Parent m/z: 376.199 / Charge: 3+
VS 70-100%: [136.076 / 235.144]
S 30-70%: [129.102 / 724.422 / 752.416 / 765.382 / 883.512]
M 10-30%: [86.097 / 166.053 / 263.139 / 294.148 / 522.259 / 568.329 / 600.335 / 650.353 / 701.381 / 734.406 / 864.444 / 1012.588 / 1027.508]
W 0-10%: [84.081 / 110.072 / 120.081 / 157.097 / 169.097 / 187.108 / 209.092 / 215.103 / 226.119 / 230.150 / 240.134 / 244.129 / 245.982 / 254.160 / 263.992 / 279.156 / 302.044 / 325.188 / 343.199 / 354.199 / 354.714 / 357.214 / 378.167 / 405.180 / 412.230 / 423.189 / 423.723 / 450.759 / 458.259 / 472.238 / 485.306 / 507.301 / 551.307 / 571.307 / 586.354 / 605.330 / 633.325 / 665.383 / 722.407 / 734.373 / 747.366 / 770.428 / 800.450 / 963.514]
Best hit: VYVDKVEKM(ox) - very strong
Chemical formula: C50H83N11O16S
Monoisotopic mass: 1125.5740 Da
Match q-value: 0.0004
Organism: Homo sapiens
Measured neutral mass: 1125.575 Da
Fragment assignments:
| m/z | ion |
|---|---|
| 84.081 | Imm-K-NH3 |
| 136.076 | Imm-Y |
| 166.053 | y1 |
| 187.108 | int(VD-CO) |
| 215.103 | int(VD) |
| 230.150 | y2-CH4SO |
| 235.144 | a2 |
| 244.129 | int(DK) |
| 263.139 | b2 |
| 294.148 | y2 |
| 343.199 | int(VDK) |
| 357.214 | int(KVE) |
| 378.167 | int(YVD) |
| 405.180 | y3-H2O |
| 423.189 | y3 |
| 423.723 | y7-H2O²⁺ |
| 458.259 | y4-CH4SO |
| 472.238 | int(DKVE) |
| 485.306 | int(KVEK) |
| 522.259 | y4 |
| 586.354 | y5-CH4SO |
| 605.330 | b5 |
| 633.325 | y5-NH3 |
| 650.353 | y5 |
| 701.381 | y6-CH4SO |
| 747.366 | y6-H2O |
| 765.382 | y6 |
| 800.450 | y7-CH4SO |
| 864.444 | y7 |
| 963.514 | y8-CH4SO |
| 1027.508 | y8 |

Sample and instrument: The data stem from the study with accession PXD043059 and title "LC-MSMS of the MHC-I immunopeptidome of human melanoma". The sample was obtained from Homo sapiens. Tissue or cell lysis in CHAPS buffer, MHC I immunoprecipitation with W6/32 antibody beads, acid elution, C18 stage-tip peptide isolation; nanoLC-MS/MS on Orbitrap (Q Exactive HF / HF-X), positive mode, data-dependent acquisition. The sample: extract: MHC class I immunoprecipitated peptides. These peptides were analyzed without prior protease digestion.